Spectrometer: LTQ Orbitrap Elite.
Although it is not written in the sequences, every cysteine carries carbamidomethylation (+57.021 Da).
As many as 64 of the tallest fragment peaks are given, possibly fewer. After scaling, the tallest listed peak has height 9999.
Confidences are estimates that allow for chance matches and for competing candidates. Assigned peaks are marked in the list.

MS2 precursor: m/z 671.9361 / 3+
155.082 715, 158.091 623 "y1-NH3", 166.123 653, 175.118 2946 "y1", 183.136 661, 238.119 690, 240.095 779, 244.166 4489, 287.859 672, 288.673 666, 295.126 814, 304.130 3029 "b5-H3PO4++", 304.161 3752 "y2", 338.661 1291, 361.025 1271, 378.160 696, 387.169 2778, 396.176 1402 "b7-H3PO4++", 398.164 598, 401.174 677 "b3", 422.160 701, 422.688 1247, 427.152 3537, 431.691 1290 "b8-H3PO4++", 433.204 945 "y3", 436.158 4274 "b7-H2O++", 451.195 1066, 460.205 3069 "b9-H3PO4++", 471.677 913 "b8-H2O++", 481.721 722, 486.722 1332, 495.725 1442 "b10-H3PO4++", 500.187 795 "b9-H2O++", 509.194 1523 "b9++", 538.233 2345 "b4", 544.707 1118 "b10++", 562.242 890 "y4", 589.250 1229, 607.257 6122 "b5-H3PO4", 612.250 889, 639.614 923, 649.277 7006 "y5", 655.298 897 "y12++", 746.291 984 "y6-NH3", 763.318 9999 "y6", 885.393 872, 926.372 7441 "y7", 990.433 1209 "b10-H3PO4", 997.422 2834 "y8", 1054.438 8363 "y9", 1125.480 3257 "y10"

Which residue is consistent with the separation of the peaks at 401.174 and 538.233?
The gap is 137.059, which matches histidine (H), residue mass 137.059.

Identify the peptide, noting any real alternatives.
ERDHS[Phospho]PSAGAYNSEEER, 0.98

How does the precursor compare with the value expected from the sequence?
Error in ppm: +0.2 (calculated m/z 671.9360).

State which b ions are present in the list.
b3, b4, b9 and b10.

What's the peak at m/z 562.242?
The peak at m/z 562.242 belongs to y4, i.e. the last 4 residues (EEER), charge 1+.

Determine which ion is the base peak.
Peak at m/z 763.318, assigned y6: the last 6 residues (NSEEER), charge 1+.